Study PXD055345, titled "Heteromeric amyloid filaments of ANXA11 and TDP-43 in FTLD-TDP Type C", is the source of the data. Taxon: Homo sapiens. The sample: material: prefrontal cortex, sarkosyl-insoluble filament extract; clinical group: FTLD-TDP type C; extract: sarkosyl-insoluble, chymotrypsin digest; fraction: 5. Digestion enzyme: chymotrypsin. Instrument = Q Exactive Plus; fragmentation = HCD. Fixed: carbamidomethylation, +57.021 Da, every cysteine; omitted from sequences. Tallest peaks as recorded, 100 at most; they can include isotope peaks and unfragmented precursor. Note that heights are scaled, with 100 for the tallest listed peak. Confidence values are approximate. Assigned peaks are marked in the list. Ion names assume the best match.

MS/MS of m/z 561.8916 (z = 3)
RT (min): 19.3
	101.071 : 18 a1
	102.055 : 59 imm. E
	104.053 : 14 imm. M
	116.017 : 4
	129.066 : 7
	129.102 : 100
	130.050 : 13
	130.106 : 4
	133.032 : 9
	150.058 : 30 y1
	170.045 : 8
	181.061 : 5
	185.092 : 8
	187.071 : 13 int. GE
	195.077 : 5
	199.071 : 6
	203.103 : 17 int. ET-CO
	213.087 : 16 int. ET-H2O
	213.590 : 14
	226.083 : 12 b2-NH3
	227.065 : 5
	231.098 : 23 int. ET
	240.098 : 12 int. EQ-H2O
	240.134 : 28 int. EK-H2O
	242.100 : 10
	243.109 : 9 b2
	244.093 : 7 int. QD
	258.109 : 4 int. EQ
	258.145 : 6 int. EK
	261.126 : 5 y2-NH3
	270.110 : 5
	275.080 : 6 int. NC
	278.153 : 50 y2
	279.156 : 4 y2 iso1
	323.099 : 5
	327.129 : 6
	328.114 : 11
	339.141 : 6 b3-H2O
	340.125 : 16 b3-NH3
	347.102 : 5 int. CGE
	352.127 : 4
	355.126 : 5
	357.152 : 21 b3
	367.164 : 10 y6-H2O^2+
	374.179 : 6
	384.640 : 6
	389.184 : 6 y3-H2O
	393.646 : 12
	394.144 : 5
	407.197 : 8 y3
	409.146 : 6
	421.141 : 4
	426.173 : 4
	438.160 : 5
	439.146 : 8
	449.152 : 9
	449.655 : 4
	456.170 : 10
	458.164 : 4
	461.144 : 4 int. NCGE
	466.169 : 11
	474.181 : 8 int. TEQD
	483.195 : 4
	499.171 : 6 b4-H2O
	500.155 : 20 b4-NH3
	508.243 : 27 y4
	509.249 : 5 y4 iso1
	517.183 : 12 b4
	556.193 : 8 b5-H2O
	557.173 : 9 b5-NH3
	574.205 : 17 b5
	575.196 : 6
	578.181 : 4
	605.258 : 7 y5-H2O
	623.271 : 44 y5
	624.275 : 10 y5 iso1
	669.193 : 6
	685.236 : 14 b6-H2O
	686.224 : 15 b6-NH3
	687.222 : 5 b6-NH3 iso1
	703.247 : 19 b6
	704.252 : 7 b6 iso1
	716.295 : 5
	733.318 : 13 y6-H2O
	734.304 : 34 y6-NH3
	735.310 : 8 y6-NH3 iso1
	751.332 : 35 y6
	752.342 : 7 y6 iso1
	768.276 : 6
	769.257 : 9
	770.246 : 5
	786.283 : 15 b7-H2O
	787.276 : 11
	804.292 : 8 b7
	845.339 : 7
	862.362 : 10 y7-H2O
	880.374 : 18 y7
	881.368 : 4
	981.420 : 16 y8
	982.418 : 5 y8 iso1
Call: QNNCGETEQDTEKM
P(correct): 0.99
Other candidates: n/a
Modified residues: only the fixed ones | Calculated mass: 1682.6512 Da | Precursor mass error: +1.0 ppm | Matched intensity: 67% | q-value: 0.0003 | Species: Homo sapiens | Measured neutral mass: 1682.653 Da